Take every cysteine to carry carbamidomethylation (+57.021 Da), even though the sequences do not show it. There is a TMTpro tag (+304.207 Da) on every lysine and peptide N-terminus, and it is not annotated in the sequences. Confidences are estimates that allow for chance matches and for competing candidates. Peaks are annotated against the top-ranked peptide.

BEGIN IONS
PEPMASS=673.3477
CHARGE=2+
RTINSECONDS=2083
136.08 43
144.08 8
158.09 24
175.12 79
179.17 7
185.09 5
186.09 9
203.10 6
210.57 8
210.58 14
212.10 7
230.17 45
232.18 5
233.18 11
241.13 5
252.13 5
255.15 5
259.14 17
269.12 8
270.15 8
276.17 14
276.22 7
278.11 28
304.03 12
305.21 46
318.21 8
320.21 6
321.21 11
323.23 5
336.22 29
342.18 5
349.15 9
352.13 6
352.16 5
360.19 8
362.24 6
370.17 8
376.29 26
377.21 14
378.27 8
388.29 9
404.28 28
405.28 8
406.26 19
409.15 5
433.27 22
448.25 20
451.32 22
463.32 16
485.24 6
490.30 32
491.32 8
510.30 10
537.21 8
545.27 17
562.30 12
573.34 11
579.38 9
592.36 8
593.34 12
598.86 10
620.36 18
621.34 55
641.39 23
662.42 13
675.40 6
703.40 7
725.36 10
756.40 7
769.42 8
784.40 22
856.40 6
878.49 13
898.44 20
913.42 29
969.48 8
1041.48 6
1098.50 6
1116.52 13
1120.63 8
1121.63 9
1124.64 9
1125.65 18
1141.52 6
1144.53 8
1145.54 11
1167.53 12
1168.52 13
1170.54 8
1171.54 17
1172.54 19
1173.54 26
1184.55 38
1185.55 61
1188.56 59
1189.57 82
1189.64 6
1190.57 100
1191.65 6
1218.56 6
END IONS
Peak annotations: Y immonium (136.08); y1-NH3 (158.09); y1 (175.12); y2-NH3 (259.14); y2 (276.17); whole tag (305.21); YNA internal (349.15); GMY internal (352.13); y3-NH3 (360.19); y3 (377.21); a1 (405.28); MYN internal (409.15); b1 (433.27); y4 (448.25); b2 (490.30); y5-NH3 (545.27); y5 (562.30); a3 (593.34); b3 (621.34); y6 (725.36); a4 (756.40); b4 (784.40); y7 (856.40); b5 (898.44); y8 (913.42); b6 (969.48)
Peptide candidates: {"QGMYNATTR": "high, 99%"}
Mods: only the fixed ones | Chemical formula: C50[13C]7H93N15[15N]2O18S | Precursor error: +2.1 ppm | Bonds covered: 8 of 8 | Source protein: Aflatoxin B1 aldehyde reductase member 2 (Akr7a2, Q8CG45) | Location: 205-213 | Termini: one end was not made by the enzyme

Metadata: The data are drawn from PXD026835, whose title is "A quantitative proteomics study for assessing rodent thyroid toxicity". The sample is from Rattus norvegicus. Sample details: strain: Wistar (RjHan:WI), male; material: liver; fraction: 1. Peptides were generated by digestion with trypsin. Peptides were fragmented with HCD and the spectra were recorded on Q Exactive HF.